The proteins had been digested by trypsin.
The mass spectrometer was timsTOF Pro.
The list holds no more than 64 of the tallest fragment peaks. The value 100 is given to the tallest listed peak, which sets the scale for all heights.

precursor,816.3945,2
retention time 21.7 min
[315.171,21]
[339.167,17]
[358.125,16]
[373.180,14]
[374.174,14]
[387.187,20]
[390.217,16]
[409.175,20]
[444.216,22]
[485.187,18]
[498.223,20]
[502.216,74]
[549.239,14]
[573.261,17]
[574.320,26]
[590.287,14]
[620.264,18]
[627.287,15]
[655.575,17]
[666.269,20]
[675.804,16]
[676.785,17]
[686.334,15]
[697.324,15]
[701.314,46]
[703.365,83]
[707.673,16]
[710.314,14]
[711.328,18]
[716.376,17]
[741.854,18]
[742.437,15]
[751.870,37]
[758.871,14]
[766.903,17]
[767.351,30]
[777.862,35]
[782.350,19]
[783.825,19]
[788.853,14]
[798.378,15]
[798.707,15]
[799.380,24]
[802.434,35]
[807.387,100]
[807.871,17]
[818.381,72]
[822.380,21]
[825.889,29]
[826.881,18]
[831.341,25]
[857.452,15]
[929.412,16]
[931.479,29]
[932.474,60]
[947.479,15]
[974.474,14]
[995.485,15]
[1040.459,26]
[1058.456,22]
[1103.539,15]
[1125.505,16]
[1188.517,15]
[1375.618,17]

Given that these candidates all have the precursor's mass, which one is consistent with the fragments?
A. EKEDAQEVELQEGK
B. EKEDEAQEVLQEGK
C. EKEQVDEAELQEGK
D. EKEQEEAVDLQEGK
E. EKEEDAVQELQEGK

Result: A, EKEDAQEVELQEGK. Tally of matched b and y ions: 11 for A, 6 for B, 6 for C, 4 for D and 6 for E.

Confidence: secure, 99%
Marked peaks: 574.320 -> y5, 703.365 -> y6, 802.434 -> y7, 931.479 -> y8, 751.870 -> y13²⁺, 387.187 -> b3, 502.216 -> b4, 573.261 -> b5, 701.314 -> b6, 929.412 -> b8, 1058.456 -> b9, 315.171 -> y3-H2O, 444.216 -> y4-NH3, 686.334 -> y6-NH3, 485.187 -> b4-NH3, 1040.459 -> b9-H2O, 807.387 -> precursor-H2O²⁺, 807.871 -> precursor-NH3²⁺